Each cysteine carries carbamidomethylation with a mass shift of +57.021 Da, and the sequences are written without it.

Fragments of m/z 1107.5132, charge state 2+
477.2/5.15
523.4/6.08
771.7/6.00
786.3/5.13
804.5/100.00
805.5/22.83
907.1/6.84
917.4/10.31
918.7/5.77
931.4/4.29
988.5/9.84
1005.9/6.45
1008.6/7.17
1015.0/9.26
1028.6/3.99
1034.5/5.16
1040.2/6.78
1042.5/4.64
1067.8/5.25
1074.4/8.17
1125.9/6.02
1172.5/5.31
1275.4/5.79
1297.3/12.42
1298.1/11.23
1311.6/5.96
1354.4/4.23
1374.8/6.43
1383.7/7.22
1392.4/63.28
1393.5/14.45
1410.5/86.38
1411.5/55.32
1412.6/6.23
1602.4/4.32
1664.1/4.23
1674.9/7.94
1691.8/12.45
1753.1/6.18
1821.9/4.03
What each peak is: nothing assigned
Top hit: unassigned
Neutral mass: 2213.012 Da

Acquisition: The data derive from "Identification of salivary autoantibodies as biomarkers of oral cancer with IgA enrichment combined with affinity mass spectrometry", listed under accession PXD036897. Species of origin: Homo sapiens. Sample conditions: run type: fraction series; strain: OECM-1 and SCC4 cell lysate (mixed); material: antigens immunoprecipitated with salivary IgA; treatment: pull-down with pooled salivary IgA (peptide M beads); extract: SDS-PAGE in-gel tryptic digest; fraction: gel slice 05. Protein digestion was performed with trypsin. Instrument: LTQ Orbitrap XL, CID. MS2 resolution: low (0.5 m/z tolerance).